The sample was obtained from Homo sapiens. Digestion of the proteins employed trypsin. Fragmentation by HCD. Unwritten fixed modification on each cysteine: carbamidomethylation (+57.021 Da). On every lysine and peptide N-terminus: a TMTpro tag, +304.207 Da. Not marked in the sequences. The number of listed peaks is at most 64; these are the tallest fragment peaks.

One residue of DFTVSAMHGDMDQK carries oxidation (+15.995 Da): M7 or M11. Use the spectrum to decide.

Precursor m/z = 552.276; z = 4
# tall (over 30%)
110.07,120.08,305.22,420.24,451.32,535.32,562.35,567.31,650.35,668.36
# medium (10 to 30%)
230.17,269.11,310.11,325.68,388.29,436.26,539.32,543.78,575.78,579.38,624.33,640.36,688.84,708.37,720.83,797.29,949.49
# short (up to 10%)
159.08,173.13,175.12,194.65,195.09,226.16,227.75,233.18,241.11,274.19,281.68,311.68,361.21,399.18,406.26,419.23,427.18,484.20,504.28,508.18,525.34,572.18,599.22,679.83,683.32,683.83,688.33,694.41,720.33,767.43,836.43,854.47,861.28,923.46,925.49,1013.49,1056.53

The modification is located at M11, i.e. DFTVSAMHGDM(ox)DQK. y7++ at 575.78, b10++ at 683.32 and b7 at 1056.53 can be matched with the modification on M11, but not with it on M7.

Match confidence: 0.99
Interpreted peaks: 451.32 (y1) | 226.16 (y1++) | 579.38 (y2) | 694.41 (y3) | 1013.49 (y6) | 575.78 (y7++) | 720.33 (y10++) | 420.24 (b1) | 567.31 (b2) | 668.36 (b3) | 767.43 (b4) | 925.49 (b6) | 1056.53 (b7) | 683.32 (b10++) | 562.35 (y2-NH3) | 281.68 (y2-NH3++) | 949.49 (y6-CH4SO) | 543.78 (y7-CH4SO++) | 688.33 (y10-CH4SO++) | 650.35 (b3-H2O) | 539.32 (a2) | 640.36 (a3) | 159.08 (internal SA) | 195.09 (internal HG) | 241.11 (internal MH-CO) | 269.11 (internal MH) | 310.11 (internal HGD) | 427.18 (internal SAMH) | 110.07 (imm(H)) | 120.08 (imm(F)) | 305.22 (intact tag) | 683.83 (b10++ 13C) | 688.84 (y10-CH4SO++ 13C)